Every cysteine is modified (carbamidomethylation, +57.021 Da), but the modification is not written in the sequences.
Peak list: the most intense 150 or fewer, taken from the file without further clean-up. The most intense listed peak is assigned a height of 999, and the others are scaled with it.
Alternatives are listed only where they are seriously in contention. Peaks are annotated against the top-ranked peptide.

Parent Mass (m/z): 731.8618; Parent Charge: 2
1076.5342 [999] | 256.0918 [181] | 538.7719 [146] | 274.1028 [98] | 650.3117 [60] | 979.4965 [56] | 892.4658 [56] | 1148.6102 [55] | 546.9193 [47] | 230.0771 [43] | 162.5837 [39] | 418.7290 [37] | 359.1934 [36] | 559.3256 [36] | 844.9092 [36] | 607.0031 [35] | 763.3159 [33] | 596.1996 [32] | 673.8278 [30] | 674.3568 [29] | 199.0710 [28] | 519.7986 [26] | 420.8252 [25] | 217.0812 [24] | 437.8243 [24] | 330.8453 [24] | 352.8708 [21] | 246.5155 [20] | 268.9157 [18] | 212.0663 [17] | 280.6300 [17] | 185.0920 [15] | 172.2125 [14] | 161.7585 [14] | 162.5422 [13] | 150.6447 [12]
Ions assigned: y10 at 1076.5342, b3-H2O at 256.0918, y10²⁺ at 538.7719, b3 at 274.1028, y9 at 979.4965, y8 at 892.4658, y5 at 559.3256, y6 at 674.3568, b2-H2O at 199.0710, b2 at 217.0812, PS internal at 185.0920
Sequence: DTGLPSFADELAAR (prob. 99%)
Mods: none; Monoisotopic mass: 1461.7100 Da; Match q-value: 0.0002; Observed mass: 1461.709 Da

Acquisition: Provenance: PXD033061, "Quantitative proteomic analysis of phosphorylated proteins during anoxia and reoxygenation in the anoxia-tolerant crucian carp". Biological source: Carassius carassius. Sample conditions: material: brain; extract: phosphopeptides (TiO2 enrichment). The sample was digested using trypsin. Spectra from Q Exactive.